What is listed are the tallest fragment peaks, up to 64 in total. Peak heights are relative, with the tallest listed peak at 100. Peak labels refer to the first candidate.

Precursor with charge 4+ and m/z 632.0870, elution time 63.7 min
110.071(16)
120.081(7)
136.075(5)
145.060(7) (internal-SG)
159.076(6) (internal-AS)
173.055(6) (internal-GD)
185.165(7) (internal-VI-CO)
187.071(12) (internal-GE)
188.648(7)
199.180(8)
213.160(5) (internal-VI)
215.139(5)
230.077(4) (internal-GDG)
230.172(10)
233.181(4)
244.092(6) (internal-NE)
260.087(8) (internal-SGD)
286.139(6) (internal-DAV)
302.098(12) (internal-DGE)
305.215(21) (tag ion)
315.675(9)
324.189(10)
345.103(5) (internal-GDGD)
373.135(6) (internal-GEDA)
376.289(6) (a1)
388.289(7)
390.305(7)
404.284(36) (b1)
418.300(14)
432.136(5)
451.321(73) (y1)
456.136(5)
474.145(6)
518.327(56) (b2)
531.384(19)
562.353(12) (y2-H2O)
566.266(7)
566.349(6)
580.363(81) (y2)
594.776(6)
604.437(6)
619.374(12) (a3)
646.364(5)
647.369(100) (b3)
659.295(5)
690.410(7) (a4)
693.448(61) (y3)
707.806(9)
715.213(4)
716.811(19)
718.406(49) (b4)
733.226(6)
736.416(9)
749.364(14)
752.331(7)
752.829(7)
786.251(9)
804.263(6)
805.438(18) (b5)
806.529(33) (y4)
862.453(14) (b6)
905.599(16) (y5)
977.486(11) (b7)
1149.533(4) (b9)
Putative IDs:
  [+304.2071]-VNEASGDGDGEDAVVILEK[+304.2071] (0.99)
PTMs: a TMTpro tag on the N-terminus and a TMTpro tag on K19; Precursor mass error: +1.4 ppm; Matched intensity: 72%; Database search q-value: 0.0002; Source protein: m7GpppX diphosphatase (DCPS, Q96C86); Observed mass: 2524.319 Da; Order not fixed by the main ion series: G8-D9, G10-V14

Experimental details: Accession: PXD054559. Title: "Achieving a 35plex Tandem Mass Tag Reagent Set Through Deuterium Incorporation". The sample originates from Homo sapiens. Conditions of this sample: material: cells. The proteins underwent trypsin digestion. Fragment ions were generated by HCD.